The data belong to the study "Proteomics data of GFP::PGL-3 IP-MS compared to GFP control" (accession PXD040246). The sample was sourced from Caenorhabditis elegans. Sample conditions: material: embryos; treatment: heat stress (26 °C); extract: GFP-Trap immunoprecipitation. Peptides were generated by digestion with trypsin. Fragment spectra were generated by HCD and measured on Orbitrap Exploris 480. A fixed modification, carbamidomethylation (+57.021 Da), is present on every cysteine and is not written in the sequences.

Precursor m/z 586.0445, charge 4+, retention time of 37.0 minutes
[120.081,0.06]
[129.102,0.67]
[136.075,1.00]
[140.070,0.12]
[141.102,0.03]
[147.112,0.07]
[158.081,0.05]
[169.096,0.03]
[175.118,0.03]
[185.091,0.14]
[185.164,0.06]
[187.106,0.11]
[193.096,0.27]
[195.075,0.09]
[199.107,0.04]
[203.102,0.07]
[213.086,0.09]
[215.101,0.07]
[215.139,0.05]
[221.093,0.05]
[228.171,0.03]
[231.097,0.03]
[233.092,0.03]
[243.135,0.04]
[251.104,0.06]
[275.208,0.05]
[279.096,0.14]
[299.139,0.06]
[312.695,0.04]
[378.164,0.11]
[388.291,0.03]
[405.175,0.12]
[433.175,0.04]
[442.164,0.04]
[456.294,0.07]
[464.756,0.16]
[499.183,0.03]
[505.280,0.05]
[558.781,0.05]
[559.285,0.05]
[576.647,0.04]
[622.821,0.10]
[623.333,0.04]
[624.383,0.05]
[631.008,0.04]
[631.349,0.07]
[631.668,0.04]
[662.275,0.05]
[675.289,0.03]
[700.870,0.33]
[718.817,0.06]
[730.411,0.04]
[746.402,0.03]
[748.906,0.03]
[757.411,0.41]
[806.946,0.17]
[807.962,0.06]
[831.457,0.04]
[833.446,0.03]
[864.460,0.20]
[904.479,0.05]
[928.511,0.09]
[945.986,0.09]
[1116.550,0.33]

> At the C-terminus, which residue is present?
Lysine (K).

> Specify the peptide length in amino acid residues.
It has 21 residues.

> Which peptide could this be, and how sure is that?
1. ETGYYDVLGVKPDASDNELKK [99%]

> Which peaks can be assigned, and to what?
136.075 immonium Y | 129.102 y1-H2O | 757.411 y14^2+ | 700.870 y13^2+ | 1116.550 y10 | 193.096 internal GY-CO | 864.460 y16^2+ | 806.946 y15^2+ | 279.096 internal YD | 187.106 internal DV-CO | 378.164 internal YDV | 622.821 y11^2+ | 213.086 b2-H2O | 945.986 y17^2+ | 147.112 y1 | 203.102 a2 | 215.101 internal DV | 251.104 internal YD-CO | 221.093 internal GY | 559.285 y10^2+ isotope | 215.139 internal EL-CO | 558.781 y10^2+ | 904.479 y8 | 505.280 y14^3+ | 275.208 y2 | 433.175 b4-H2O | 243.135 internal EL | 576.647 y16^3+ | 631.008 y17^3+ | 833.446 y7 | 746.402 y6 | 499.183 internal GYYD | 748.906 y14-NH3^2+ | 231.097 b2 | 388.291 y3 | 228.171 internal VK

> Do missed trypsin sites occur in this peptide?
1 left uncut: after K20.

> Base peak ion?
mz=136.075; ion=immonium Y; description=the immonium ion of tyrosine